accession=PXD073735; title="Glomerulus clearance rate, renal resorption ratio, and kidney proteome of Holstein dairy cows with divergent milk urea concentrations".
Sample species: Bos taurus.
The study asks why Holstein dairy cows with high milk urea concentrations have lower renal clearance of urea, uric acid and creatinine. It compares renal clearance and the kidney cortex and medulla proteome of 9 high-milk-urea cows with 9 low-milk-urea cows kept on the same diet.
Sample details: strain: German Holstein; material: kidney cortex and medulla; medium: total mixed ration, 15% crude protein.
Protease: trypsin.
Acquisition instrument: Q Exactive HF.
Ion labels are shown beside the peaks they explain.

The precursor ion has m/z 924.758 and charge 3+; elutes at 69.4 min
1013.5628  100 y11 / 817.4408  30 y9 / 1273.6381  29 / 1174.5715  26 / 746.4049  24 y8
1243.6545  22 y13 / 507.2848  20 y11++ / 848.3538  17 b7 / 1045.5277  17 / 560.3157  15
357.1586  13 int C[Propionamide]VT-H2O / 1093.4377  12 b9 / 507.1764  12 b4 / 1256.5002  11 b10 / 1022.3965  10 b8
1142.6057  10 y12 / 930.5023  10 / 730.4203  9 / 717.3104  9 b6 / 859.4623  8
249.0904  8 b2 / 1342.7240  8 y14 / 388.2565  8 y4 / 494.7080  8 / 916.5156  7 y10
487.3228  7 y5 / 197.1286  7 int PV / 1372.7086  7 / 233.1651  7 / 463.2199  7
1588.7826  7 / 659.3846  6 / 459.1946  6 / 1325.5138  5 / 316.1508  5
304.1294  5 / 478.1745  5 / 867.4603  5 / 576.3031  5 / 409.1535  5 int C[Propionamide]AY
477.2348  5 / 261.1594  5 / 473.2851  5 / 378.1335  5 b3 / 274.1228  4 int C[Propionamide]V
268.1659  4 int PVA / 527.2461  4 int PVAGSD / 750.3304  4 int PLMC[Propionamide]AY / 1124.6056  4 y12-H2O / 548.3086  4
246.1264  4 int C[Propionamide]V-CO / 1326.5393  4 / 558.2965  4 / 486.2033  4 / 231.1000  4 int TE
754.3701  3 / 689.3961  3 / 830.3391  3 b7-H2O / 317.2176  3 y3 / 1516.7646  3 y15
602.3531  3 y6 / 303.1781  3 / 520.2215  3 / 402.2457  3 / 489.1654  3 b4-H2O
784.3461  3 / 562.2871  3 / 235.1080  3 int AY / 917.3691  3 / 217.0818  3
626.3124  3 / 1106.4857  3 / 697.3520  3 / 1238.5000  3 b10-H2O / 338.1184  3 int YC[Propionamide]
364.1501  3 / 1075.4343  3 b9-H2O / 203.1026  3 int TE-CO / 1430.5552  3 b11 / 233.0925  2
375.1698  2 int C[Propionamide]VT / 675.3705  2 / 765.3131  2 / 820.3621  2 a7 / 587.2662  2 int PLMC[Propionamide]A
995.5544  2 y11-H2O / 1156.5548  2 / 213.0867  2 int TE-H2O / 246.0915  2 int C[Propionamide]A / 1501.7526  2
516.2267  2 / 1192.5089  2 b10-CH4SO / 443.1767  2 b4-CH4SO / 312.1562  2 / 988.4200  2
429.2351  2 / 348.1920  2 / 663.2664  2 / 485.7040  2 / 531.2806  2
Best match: M[Oxidation]TEEPLMC[Propionamide]AYC[Propionamide]VTEPVAGSDVAGIK - confident, 99%
Bonds covered: 19 of 24 | Observed mass: 2771.252 Da
Looks chimeric with: IFSEVVEDAEAVSAVQR (2+, m/z 924.97): b2 261.1594, y2 303.1781, b3 348.1920, y3 402.2457, y4 473.2851, b4 477.2348, y5 560.3157, b5 576.3031, y6 659.3846, b6 675.3705, y7 730.4203, y8 859.4623, y9 930.5023, y10 1045.5277, y11 1174.5715, y12 1273.6381, y13 1372.7086, y14 1501.7526, y15 1588.7826